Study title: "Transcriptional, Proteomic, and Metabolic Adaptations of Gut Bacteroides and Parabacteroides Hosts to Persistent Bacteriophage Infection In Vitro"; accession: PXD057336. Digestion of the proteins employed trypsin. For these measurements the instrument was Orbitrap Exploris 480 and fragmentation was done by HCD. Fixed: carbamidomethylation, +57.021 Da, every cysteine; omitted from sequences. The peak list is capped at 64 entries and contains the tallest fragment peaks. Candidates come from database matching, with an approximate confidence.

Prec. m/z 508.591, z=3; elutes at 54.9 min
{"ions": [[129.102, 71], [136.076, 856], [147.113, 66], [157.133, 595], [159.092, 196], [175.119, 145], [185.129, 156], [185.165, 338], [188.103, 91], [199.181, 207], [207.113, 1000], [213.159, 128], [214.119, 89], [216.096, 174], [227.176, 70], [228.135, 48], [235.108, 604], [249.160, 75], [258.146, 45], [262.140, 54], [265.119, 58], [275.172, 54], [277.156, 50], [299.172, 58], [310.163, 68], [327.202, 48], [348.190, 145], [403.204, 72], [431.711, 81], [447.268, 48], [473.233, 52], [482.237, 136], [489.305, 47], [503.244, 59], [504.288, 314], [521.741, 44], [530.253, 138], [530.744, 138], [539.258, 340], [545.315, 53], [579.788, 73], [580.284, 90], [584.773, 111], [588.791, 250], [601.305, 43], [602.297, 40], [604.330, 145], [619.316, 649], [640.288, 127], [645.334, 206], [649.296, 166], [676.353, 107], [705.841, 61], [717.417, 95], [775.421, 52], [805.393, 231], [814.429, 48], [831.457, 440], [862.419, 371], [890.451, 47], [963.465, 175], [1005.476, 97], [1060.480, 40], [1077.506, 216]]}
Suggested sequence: LLEYDDVMNKQR (prob. 99%)
Mods: none; Calculated monoisotopic mass: 1522.7450 Da; Neutral mass: 1522.751 Da; Residues the ladder does not order: N9-Q11
Annotation: 175.12 y1, 545.32 y4, 676.35 y5, 775.42 y6, 890.45 y7, 1005.48 y8, 503.24 y8++, 584.77 y9++, 649.30 y10++, 705.84 y11++, 227.18 b2, 640.29 y10-H2O++, 602.30 b10-H2O++, 199.18 a2, 136.08 Imm-Y
Likely also present: AINLDTIQK (2+, m/z 508.29): 147.11 y1, 185.13 b2, 275.17 y2, 299.17 b3, 489.31 y4, 604.33 y5, 717.42 y6, 831.46 y7